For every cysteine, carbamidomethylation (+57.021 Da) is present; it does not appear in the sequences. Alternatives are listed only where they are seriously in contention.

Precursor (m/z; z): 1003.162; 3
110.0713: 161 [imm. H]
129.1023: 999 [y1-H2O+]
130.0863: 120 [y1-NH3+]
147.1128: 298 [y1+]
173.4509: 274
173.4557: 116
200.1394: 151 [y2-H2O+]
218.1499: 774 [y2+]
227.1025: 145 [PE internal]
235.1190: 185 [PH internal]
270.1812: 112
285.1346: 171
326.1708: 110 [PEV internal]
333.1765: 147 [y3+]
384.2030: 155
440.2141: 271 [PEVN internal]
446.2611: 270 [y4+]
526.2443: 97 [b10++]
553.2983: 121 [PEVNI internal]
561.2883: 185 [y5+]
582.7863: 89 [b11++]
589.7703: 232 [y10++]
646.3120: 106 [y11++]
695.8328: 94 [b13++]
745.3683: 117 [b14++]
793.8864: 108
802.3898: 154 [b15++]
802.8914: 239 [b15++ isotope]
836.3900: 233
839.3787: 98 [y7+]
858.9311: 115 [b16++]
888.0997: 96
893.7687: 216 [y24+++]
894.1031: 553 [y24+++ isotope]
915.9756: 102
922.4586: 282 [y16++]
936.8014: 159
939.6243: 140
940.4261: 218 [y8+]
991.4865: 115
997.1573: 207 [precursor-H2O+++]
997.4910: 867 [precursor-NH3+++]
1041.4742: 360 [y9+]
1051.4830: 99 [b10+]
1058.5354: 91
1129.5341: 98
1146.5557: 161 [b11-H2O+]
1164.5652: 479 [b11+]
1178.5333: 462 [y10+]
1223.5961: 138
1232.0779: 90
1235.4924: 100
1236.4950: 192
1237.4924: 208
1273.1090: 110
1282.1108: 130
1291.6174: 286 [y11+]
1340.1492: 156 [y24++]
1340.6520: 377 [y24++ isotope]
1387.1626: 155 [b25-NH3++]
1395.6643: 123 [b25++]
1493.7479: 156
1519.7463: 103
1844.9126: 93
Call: EAKPHNSESALPEVNILHTTYDDLDAK (high)
Mods: none | Chemical formula: C130H203N35O47 | Calculated monoisotopic mass: 3006.4571 Da | Matched intensity: 76% | Bond coverage: 16 of 26 | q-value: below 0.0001 | Taxon: Sulfurospirillum multivorans | Observed mass: 3006.464 Da

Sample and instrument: The study's record names Sulfurospirillum multivorans and Sulfurospirillum cavolei NBRC 109482. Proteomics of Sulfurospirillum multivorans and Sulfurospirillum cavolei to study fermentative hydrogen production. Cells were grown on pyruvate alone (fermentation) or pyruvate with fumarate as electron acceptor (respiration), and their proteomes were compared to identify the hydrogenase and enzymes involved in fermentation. The sample: material: cells; extract: crude extract, short SDS gel cleanup. The protease used was trypsin. Fragmentation by HCD; spectra measured on Orbitrap Fusion.